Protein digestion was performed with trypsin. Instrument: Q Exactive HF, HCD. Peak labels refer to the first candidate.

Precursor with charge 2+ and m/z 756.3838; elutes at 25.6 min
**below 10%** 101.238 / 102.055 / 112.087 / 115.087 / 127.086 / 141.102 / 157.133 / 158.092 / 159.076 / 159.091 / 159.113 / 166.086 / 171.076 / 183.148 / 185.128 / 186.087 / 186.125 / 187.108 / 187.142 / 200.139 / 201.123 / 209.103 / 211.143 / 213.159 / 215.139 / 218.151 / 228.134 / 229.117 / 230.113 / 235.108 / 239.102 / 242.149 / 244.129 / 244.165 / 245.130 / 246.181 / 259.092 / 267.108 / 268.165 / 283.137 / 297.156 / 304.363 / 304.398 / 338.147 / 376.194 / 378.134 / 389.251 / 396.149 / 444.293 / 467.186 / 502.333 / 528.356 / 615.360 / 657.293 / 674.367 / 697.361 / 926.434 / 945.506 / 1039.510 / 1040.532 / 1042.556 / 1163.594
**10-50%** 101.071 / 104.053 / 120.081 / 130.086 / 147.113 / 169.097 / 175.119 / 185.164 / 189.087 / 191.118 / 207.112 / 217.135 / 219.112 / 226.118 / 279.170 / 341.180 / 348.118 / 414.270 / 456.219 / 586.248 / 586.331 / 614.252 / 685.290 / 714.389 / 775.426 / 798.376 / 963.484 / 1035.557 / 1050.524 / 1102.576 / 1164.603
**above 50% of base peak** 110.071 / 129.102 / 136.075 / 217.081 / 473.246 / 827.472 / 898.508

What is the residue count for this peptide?
Residue count: 14.

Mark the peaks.
y1 175.119; y4 376.194; y5 473.246; y6 586.331; y7 714.389; y8 827.472; y9 898.508; y10 1035.557; y11 1164.603; b2 219.112; b5 614.252; b6 685.290; b7 798.376; b8 926.434; b9 1039.510; y1-NH3 158.092; y5-NH3 456.219; y7-NH3 697.361; a2 191.118; a6 657.293; int. EHA 338.147; int. EEH 396.149; int. AEEH 467.186; Q immonium 101.071; E immonium 102.055; H immonium 110.071; R-NH3 immonium 112.087; F immonium 120.081

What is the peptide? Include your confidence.
FAEEHAIQLPSGGR [99%]

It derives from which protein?
Thiopurine S-methyltransferase (PCOR1329_LOCUS28469, A0ABN9SC55, Prorocentrum cordatum), residues 94 to 107.

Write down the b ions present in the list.
b2, b5, b6, b7, b8 and b9.

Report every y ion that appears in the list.
y1, y4, y5, y6, y7, y8, y9, y10 and y11.

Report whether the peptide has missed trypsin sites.
Missed sites: 0.